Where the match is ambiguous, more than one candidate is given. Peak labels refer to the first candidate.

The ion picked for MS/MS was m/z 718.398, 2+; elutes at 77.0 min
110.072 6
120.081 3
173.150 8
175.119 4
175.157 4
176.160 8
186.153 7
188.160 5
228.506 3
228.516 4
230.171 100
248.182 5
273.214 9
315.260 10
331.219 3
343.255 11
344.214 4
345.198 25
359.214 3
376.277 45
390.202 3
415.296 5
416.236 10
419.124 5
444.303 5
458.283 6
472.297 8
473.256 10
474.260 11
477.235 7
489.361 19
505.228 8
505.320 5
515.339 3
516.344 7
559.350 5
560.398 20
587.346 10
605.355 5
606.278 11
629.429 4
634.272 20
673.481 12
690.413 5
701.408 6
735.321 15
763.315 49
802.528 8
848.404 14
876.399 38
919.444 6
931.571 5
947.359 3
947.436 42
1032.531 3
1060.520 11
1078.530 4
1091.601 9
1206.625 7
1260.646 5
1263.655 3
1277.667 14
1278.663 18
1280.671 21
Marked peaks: 376.277 y1, 489.361 y2, 560.398 y3, 673.481 y4, 802.528 y5, 931.571 y6, 1091.601 y7, 345.198 b1, 505.228 b2, 634.272 b3, 763.315 b4, 876.399 b5, 947.436 b6, 1060.520 b7, 477.235 a2, 606.278 a3, 735.321 a4, 848.404 a5, 919.444 a6, 1032.531 a7, 419.124 C[Carbamidomethyl]EE internal, 230.171 whole tag
Likeliest peptide: [TMT6plex]-DC[Carbamidomethyl]EELALK[TMT6plex] (99%)
Chemical formula: C56[13C]8H108N12[15N]2O20S | Monoisotopic mass: 1434.7794 Da | Matched intensity: 63% | Source protein: ATP-dependent RNA helicase DOB1 (MTR4, P47047) | Measured neutral mass: 1434.781 Da

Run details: Source organism: Saccharomyces cerevisiae. Recorded for this sample: strain: BY4743 (diploid); material: isolated nuclei. Proteolysis was carried out with trypsin. The peptides were measured on Q Exactive.